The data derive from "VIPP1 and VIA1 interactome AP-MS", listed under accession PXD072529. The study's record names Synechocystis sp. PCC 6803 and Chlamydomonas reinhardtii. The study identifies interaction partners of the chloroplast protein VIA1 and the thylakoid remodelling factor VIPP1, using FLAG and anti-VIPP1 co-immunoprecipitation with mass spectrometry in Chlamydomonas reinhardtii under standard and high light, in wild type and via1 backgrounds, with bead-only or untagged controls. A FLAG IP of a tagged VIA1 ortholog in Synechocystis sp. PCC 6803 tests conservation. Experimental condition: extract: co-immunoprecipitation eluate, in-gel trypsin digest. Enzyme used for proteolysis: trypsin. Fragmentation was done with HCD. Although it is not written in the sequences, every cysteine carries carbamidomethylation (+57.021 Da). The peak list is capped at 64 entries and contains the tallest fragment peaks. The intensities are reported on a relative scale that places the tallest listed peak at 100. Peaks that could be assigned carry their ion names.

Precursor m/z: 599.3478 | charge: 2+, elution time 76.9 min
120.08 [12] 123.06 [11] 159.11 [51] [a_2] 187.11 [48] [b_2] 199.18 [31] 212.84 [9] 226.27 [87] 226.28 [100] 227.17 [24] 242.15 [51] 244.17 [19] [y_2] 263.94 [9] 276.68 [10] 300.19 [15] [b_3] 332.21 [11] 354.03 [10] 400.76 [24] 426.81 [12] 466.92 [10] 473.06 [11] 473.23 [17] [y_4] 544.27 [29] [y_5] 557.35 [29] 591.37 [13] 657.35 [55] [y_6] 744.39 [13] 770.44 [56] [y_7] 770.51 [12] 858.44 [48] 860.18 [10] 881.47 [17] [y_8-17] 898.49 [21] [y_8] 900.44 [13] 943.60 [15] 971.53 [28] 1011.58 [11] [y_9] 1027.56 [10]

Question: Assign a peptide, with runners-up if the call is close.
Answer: SVLQILADNPK
Confidence in the match: 0.99

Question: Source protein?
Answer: Translation initiation factor eIF2B subunit gamma (CHLRE_03g207825v5, A0A2K3DZS7, Chlamydomonas reinhardtii), residues 219 to 229.

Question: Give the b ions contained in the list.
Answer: b2 and b3.

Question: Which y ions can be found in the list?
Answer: y2, y4, y5, y6, y7, y8 and y9.